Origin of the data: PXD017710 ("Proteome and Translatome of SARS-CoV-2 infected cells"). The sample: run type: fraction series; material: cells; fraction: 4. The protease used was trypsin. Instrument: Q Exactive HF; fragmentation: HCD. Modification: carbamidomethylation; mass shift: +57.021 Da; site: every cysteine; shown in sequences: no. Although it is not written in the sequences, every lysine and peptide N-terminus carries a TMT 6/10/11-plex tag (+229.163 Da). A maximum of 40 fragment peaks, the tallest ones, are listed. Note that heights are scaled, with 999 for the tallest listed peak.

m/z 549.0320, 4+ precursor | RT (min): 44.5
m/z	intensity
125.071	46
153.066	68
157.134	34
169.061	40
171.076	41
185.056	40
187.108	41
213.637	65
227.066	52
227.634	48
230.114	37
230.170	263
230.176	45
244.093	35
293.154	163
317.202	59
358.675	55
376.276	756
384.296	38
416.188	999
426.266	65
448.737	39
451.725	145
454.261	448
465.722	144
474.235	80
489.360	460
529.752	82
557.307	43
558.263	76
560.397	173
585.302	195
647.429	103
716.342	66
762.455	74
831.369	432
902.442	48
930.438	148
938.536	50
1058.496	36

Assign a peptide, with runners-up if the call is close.
SHMMDVQGSTQDSAIK
Chance of being right: 99%

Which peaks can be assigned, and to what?
b5^2+ (416.188); y1 (376.276); y2 (489.360); b2 (454.261); b5 (831.369); intact tag (230.170); b3 (585.302); y3 (560.397); b3^2+ (293.154); b6 (930.438); b6^2+ (465.722); y4 (647.429); b7^2+ (529.752); b8^2+ (558.263); y5 (762.455); b4 (716.342); a2 (426.266); b1 (317.202); b4^2+ (358.675); a6 (902.442); b2^2+ (227.634); a3 (557.307); internal TQ (230.114); b7 (1058.496); internal QD (244.093)

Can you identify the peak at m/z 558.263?
The ion b8^2+ accounts for m/z 558.263: the first 8 residues (SHMMDVQG), charge 2+.

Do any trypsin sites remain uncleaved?
There are none.

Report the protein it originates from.
Protein disulfide-isomerase A4 (PDIA4, P13667), residues 371 to 386.

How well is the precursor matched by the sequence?
Expected m/z 549.0316; deviation +0.8 ppm.